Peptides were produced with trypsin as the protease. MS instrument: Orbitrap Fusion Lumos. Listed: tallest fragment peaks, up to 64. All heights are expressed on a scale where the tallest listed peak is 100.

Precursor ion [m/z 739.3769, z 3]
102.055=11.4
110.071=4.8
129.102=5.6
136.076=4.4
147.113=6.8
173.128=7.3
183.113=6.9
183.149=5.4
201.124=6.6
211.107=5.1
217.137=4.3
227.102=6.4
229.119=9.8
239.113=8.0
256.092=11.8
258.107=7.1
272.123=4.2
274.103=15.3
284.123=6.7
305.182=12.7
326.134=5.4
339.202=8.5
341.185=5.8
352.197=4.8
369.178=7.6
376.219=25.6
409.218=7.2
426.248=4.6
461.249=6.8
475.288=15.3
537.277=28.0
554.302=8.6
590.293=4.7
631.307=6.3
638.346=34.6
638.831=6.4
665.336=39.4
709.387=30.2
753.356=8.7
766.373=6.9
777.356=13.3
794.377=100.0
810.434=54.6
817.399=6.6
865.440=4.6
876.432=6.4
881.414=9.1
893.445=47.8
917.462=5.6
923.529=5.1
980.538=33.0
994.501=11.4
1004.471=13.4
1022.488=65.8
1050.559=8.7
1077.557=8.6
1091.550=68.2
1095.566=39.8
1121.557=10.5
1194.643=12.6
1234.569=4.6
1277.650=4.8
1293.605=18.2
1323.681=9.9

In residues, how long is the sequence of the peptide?
Length: 21 residues.

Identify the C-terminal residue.
Lysine (K).

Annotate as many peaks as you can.
147.113  y1
305.182  y3
376.219  y4
475.288  y5
638.346  y6
709.387  y7
810.434  y8
980.538  y10
1095.566  y11
1194.643  y12
1323.681  y13
239.113  b2
352.197  b3
409.218  b4
537.277  b5
665.336  b6
794.377  b7
893.445  b8
1022.488  b9
1121.557  b10
1293.605  b12
129.102  y1-H2O
1077.557  y11-H2O
777.356  b7-NH3
1004.471  b9-H2O
201.124  internal-EV-CO
211.107  internal-EV-H2O
229.119  internal-EV
258.107  internal-QE
272.123  internal-VDG
102.055  immonium E
110.071  immonium H
136.076  immonium Y

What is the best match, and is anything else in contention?
HTLGQQEVEVDGLTAYVAGTK (confident)

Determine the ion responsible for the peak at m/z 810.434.
mz=810.434; ion=y8; description=the last 8 residues (TAYVAGTK), charge 1+

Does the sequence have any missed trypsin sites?
None were missed.

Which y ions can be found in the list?
y1, y3, y4, y5, y6, y7, y8, y10, y11, y12 and y13.

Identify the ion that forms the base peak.
The signal at m/z 794.377 corresponds to b7, namely the first 7 residues (HTLGQQE), charge 1+.